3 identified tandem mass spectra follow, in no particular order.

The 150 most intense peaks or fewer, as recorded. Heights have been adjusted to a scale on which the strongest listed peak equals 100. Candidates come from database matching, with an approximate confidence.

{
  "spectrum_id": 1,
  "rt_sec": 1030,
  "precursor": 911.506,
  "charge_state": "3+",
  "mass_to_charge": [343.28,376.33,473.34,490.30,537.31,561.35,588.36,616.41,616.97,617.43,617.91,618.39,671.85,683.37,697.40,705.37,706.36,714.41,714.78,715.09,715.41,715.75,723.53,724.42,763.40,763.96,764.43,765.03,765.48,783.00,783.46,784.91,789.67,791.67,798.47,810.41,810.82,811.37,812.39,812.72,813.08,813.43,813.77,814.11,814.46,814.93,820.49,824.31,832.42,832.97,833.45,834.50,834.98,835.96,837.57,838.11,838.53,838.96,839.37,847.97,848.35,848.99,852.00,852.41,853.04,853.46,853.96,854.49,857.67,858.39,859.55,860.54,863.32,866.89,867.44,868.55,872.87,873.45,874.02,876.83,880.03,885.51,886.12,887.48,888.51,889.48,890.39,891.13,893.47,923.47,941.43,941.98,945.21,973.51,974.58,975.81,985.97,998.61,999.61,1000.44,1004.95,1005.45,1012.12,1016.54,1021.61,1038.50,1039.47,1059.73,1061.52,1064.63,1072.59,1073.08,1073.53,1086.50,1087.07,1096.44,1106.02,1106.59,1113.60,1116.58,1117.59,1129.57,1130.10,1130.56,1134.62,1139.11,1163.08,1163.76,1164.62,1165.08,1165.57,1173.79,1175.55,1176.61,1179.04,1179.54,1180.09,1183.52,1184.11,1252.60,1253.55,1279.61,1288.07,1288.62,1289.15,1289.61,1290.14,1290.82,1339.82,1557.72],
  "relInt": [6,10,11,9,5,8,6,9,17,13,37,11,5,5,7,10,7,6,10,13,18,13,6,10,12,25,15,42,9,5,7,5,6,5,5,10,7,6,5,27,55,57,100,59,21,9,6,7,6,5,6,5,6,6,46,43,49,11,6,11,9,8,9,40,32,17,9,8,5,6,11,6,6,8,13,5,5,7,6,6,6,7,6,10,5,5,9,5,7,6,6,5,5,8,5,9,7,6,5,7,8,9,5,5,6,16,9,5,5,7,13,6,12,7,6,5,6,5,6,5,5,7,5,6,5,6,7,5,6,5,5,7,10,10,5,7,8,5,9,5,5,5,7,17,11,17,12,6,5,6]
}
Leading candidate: [+229.1629]-QLYEPLVMQLIHWFTNNK[+229.1629]
Estimated confidence: 0.90
PTMs: a TMT 6/10/11-plex tag on the N-terminus and a TMT 6/10/11-plex tag on K18 | Molecular formula: C123[13C]8H200N28[15N]2O31S | Calculated monoisotopic mass: 2731.4926 Da | Share of listed intensity explained: 14% | Bonds covered: 11 of 17 | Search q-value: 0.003
Marked peaks: 376.33 y1, 490.30 y2, 705.37 y4, 852.41 y5, 1038.50 y6, 1175.55 y7, 1288.62 y8, 765.03 y10++, 763.40 b4, 973.51 b6, 1072.59 b7, 1557.72 b11, 847.97 b12++, 616.41 b3-H2O, 1005.45 b14-H2O++, 974.58 b6 isotope, 1039.47 y6 isotope

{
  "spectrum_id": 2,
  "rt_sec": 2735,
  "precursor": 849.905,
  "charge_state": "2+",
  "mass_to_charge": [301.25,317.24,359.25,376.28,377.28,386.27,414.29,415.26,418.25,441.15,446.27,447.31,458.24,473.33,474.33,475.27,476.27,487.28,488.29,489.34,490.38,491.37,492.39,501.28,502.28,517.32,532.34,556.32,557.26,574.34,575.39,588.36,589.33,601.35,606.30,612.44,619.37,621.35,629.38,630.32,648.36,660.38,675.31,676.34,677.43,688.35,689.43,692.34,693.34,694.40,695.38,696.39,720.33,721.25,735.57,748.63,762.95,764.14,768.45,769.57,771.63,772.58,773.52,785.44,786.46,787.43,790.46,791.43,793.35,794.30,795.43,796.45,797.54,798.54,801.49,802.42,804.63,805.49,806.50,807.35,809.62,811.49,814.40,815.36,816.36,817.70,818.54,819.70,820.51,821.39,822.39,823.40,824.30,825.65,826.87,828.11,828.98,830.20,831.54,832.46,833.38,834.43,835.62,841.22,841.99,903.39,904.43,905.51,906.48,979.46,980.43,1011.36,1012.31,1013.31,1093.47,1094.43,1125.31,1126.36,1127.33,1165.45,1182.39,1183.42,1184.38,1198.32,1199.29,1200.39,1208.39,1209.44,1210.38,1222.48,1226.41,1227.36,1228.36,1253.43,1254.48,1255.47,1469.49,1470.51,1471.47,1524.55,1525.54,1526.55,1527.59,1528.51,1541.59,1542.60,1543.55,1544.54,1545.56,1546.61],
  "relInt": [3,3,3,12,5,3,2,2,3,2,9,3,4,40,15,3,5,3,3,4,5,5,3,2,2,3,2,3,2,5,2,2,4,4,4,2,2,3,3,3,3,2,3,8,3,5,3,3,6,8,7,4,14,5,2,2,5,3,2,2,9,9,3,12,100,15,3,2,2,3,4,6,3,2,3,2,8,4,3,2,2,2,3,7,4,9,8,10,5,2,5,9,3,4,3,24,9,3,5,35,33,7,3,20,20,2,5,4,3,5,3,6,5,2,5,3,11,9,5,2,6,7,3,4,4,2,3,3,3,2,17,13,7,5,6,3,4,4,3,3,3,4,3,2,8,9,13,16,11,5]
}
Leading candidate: [+229.1629]-SEC[+57.0215]NMC[+57.0215]NTPK[+229.1629]
Estimated confidence: 0.99
PTMs: a TMT 6/10/11-plex tag on the N-terminus, carbamidomethylation on C3, carbamidomethylation on C6 and a TMT 6/10/11-plex tag on K10 | Molecular formula: C62[13C]8H117N17[15N]2O23S3 | Calculated monoisotopic mass: 1697.7941 Da | Share of listed intensity explained: 26% | Bonds covered: 8 of 9 | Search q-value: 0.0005
Marked peaks: 376.28 y1, 473.33 y2, 574.34 y3, 688.35 y4, 979.46 y6, 1093.47 y7, 317.24 b1, 446.27 b2, 606.30 b3, 720.33 b4, 1011.36 b6, 1125.31 b7, 1226.41 b8, 359.25 y1-NH3, 556.32 y3-H2O, 588.36 b3-H2O, 1209.44 b8-NH3, 418.25 a2, 692.34 a4, 823.40 a5, 841.22 precursor-H2O++, 447.31 b2 isotope, 474.33 y2 isotope, 575.39 y3 isotope, 721.25 b4 isotope, 980.43 y6 isotope, 1012.31 b6 isotope, 1094.43 y7 isotope, 1126.36 b7 isotope, 1210.38 b8-NH3 isotope, 1227.36 b8 isotope

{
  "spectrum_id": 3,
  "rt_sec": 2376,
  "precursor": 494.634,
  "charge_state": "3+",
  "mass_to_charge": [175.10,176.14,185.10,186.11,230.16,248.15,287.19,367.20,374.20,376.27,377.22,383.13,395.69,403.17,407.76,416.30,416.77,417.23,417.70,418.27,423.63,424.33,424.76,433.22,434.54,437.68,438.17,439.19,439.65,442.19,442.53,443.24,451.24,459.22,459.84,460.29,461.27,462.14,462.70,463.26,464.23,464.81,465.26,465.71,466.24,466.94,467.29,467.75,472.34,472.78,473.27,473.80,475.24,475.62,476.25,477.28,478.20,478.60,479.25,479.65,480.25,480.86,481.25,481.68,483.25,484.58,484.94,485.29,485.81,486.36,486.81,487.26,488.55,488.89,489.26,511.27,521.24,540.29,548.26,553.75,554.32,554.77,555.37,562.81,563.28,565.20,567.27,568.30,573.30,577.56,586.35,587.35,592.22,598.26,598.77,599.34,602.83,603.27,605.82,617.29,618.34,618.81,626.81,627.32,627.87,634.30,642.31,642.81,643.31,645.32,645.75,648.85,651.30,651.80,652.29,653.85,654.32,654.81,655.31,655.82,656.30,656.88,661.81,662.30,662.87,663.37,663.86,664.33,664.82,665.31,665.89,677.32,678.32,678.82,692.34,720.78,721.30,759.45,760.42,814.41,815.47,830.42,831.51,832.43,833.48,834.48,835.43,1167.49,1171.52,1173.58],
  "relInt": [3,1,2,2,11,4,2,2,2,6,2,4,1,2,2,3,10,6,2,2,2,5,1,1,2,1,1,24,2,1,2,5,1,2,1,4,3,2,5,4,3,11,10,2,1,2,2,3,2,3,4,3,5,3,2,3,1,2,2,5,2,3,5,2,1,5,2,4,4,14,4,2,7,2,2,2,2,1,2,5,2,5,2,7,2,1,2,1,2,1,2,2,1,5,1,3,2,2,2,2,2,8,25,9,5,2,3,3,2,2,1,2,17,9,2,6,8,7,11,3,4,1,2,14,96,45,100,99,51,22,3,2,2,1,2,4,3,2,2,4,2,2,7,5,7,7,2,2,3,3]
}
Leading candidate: [+229.1629]-GSSSSGGK[+229.1629]K[+229.1629]
Estimated confidence: 0.90
PTMs: a TMT 6/10/11-plex tag on the N-terminus, a TMT 6/10/11-plex tag on K8 and a TMT 6/10/11-plex tag on K9 | Molecular formula: C54[13C]12H115N14[15N]3O20 | Calculated monoisotopic mass: 1480.8818 Da | Share of listed intensity explained: 1% | Bonds covered: 2 of 8 | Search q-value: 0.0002
Marked peaks: 376.27 y1, 287.19 b1, 377.22 y1 isotope

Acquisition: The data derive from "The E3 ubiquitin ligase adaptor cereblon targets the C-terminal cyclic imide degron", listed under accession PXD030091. The study covers Homo sapiens and Bos taurus. The study maps C-terminal cyclic imide post-translational modifications in proteins and tests whether the E3 ligase adaptor cereblon recognises them as degrons. Proteomes of tissues (red blood cells, bovine lens) and human cell lines were profiled by TMT-labelled quantitative proteomics to see how cereblon regulates these modifications globally. Conditions of this sample: strain: HEK293T; material: cells. Digested with trypsin. The peptide ions were fragmented by CID; the mass spectrometer was Orbitrap Fusion Lumos. MS2 resolution: low (0.5 m/z tolerance).